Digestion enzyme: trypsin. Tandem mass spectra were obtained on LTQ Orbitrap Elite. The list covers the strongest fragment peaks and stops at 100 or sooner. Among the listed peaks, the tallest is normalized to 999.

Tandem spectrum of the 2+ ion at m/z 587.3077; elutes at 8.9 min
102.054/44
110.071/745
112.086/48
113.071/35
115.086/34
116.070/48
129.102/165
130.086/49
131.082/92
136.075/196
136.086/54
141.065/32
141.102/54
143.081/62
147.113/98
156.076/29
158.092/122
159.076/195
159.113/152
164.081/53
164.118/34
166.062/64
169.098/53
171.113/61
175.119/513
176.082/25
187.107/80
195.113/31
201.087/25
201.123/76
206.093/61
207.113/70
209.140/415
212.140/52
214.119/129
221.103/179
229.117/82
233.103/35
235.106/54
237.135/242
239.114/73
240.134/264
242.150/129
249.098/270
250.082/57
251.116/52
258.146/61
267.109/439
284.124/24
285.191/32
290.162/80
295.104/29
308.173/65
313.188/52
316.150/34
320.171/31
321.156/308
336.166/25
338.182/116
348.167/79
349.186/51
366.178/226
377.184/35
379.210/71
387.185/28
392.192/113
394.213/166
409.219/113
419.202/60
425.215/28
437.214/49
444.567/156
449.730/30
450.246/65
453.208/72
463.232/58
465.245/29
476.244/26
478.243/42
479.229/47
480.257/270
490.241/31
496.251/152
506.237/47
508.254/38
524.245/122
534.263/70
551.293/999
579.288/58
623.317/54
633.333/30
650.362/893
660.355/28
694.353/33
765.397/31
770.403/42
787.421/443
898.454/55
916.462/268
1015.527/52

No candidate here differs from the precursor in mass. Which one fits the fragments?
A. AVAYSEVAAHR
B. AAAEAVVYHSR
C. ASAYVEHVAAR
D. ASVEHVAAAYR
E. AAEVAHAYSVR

Option: D; peptide: ASVEHVAAAYR. Compare the matched b and y ions: 3 for A, 3 for B, 3 for C, 16 for D and 3 for E.

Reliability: 99%
Identified fragments: E immonium = 102.054, H immonium = 110.071, R-NH3 immonium = 112.086, internal AA-CO = 115.086, a2 = 131.082, Y immonium = 136.075, b2-H2O = 141.065, internal AA = 143.081, y1-NH3 = 158.092, b2 = 159.076, internal SV-CO = 159.113, internal SV-H2O = 169.098, internal VA = 171.113, y1 = 175.119, internal SV = 187.107, internal VE-CO = 201.123, internal AY-CO = 207.113, internal HV-CO = 209.140, internal AAA = 214.119, internal VE = 229.117, internal AY = 235.106, internal HV = 237.135, internal EH-CO = 239.114, b3-H2O = 240.134, internal VAA = 242.150, internal EH-H2O = 249.098, b3 = 258.146, internal EH = 267.109, internal HVA = 308.173, internal VAAA = 313.188, internal SVE = 316.150, y2-H2O = 320.171, y2-NH3 = 321.156, y2 = 338.182, internal VEH-H2O = 348.167, internal VEH = 366.178, internal AAAY = 377.184, internal HVAA = 379.210, b4 = 387.185, y3-NH3 = 392.192, y7^2 = 394.213, y3 = 409.219, internal EHVA = 437.214, y8-H2O^2 = 449.730, internal SVEH = 453.208, y4-NH3 = 463.232, internal VEHV = 465.245, y4 = 480.257, a5 = 496.251, b5-H2O = 506.237, b5 = 524.245, y5-NH3 = 534.263, y5 = 551.293, b6 = 623.317, y6-NH3 = 633.333, y6 = 650.362, b7 = 694.353, y7 = 787.421, y8-H2O = 898.454, y8 = 916.462, y9 = 1015.527